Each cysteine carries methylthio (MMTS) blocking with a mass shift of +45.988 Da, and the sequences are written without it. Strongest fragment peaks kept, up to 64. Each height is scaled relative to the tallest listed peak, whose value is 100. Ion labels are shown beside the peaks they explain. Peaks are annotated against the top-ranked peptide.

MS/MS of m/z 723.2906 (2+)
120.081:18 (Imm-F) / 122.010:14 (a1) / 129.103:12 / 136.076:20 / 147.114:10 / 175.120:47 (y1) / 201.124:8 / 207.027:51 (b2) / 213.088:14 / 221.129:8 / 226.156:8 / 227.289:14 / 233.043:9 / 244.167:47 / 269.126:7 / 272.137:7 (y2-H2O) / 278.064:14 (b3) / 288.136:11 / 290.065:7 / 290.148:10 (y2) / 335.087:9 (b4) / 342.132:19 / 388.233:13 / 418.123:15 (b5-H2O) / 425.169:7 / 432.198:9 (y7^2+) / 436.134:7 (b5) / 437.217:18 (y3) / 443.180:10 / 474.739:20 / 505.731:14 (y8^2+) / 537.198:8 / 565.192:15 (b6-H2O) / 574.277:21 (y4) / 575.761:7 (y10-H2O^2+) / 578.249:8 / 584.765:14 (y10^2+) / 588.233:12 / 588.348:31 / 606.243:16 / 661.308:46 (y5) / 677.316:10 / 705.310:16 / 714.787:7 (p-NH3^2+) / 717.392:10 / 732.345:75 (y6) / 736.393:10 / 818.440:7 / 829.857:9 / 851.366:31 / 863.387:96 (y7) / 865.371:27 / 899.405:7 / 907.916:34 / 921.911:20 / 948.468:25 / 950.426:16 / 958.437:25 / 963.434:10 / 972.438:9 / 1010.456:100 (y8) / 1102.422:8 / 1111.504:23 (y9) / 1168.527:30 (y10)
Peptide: CGAGTFMASHFDR
Match confidence: 99%
Lower-ranked matches: -
Chemical formula: C60H88N18O18S3
Monoisotopic mass: 1444.5686 Da
Observed mass: 1444.567 Da
Peptide ends: one end was not made by the enzyme
Order not fixed by the main ion series: C1-G2

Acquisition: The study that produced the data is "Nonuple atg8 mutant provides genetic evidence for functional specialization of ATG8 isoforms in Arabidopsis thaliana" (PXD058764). Source organism: Arabidopsis thaliana. Experimental condition: strain: Col-0; material: seedlings, 7-day-old; extract: streptavidin pull-down of biotinylated proteins, on-bead trypsin digest. Enzymatic digestion was performed using trypsin. Acquired on Orbitrap Exploris 480 with HCD.